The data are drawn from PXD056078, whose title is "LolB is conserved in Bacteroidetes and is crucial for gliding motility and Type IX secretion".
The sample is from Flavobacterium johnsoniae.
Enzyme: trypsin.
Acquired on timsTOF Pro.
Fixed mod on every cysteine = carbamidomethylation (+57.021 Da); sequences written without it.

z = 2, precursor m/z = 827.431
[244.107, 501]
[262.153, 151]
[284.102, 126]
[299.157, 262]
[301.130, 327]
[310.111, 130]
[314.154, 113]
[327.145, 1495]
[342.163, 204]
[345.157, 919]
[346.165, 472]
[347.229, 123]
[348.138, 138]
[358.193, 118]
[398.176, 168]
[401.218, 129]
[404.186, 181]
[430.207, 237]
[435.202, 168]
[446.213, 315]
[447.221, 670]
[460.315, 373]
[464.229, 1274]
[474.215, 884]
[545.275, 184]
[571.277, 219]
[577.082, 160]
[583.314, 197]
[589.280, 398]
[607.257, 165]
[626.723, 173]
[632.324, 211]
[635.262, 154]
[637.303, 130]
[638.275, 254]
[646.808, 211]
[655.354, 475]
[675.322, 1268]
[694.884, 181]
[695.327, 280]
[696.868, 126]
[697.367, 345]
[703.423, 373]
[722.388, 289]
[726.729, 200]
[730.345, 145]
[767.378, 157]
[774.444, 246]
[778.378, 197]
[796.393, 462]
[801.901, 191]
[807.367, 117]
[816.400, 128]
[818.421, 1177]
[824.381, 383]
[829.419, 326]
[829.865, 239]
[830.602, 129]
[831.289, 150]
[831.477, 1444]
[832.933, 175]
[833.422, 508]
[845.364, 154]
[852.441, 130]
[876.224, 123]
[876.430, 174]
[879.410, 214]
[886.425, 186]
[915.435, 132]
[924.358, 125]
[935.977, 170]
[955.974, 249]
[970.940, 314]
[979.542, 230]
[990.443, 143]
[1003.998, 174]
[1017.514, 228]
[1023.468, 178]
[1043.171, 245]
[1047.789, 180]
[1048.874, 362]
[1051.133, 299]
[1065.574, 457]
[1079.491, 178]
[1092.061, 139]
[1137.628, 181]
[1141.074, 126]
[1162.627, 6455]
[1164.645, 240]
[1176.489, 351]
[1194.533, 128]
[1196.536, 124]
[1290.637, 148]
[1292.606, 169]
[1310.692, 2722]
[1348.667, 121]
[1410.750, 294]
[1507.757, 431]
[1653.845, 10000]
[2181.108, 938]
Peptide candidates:
#1 WGTFPSFGAGWIVTK, probability 99%
Mods: none | Molecular formula: C82H112N18O19 | Theoretical neutral mass: 1652.8351 Da | Backbone bonds with an ion: 10 of 14 | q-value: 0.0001 | Observed mass: 1652.847 Da
Peaks accounted for: 244.107 -> b2 | 327.145 -> b3-H2O | 345.157 -> b3 | 347.229 -> y3 | 460.315 -> y4 | 474.215 -> b4-H2O | 571.277 -> b5-H2O | 589.280 -> b5 | 655.354 -> y12++ | 696.868 -> y13-H2O++ | 697.367 -> y13-NH3++ | 703.423 -> y6 | 774.444 -> y7 | 818.421 -> prec-H2O++ | 831.477 -> y8 | 990.443 -> b10-H2O | 1065.574 -> y10 | 1162.627 -> y11 | 1194.533 -> b11 | 1410.750 -> y13 | 1507.757 -> b14 | 1653.845 -> prec